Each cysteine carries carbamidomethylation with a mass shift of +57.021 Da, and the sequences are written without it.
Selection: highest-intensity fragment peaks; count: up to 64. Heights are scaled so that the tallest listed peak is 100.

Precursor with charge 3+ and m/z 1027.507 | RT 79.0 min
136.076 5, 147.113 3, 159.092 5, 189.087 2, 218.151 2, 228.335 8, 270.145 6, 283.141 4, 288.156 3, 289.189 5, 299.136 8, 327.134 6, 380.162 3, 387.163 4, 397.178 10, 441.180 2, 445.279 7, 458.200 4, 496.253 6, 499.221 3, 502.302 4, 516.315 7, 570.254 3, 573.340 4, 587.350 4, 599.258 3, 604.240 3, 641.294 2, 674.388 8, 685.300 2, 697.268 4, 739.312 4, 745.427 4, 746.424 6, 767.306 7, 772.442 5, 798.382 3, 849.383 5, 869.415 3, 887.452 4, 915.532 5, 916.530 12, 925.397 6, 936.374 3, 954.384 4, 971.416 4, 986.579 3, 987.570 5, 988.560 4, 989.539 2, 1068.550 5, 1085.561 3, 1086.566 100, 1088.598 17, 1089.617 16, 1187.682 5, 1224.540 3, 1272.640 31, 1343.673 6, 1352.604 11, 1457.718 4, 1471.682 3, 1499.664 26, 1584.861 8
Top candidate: TSVAEYYASHNQFPANNVTAGLATANQIK
Conf.: 90%
Modifications: none
Calculated mass: 3079.4999 Da
Matched intensity: 10%
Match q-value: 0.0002
Species: Kingella kingae
Order not shown by the fragments: T1-S2, A4-T19, G21-L22, N26-I28
Fragment assignments:
136.076 5 = imm(Y), 147.113 3 = y1, 159.092 5 = ?, 189.087 2 = b2, 218.151 2 = ?, 228.335 8 = ?, 270.145 6 = b3-H2O, 283.141 4 = ?, 288.156 3 = b3, 289.189 5 = ?, 299.136 8 = ?, 327.134 6 = ?, 380.162 3 = ?, 387.163 4 = ?, 397.178 10 = ?, 441.180 2 = ?, 445.279 7 = ?, 458.200 4 = ?, 496.253 6 = ?, 499.221 3 = ?, 502.302 4 = y4, 516.315 7 = ?, 570.254 3 = ?, 573.340 4 = y5, 587.350 4 = ?, 599.258 3 = ?, 604.240 3 = ?, 641.294 2 = ?, 674.388 8 = y6, 685.300 2 = ?, 697.268 4 = ?, 739.312 4 = ?, 745.427 4 = y7, 746.424 6 = ?, 767.306 7 = ?, 772.442 5 = ?, 798.382 3 = ?, 849.383 5 = ?, 869.415 3 = ?, 887.452 4 = ?, 915.532 5 = y9, 916.530 12 = ?, 925.397 6 = ?, 936.374 3 = ?, 954.384 4 = ?, 971.416 4 = ?, 986.579 3 = y10, 987.570 5 = ?, 988.560 4 = ?, 989.539 2 = ?, 1068.550 5 = ?, 1085.561 3 = ?, 1086.566 100 = ?, 1088.598 17 = ?, 1089.617 16 = ?, 1187.682 5 = ?, 1224.540 3 = ?, 1272.640 31 = ?, 1343.673 6 = ?, 1352.604 11 = ?, 1457.718 4 = ?, 1471.682 3 = ?, 1499.664 26 = ?, 1584.861 8 = ?

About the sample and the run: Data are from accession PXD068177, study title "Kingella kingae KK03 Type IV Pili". The sample was obtained from Kingella kingae PYKK081. Sample details: strain: KK03; genotype: wild type; material: purified type IV pili; medium: chocolate agar. Digestion of the proteins employed trypsin. Instrument for these spectra: Orbitrap Exploris 480.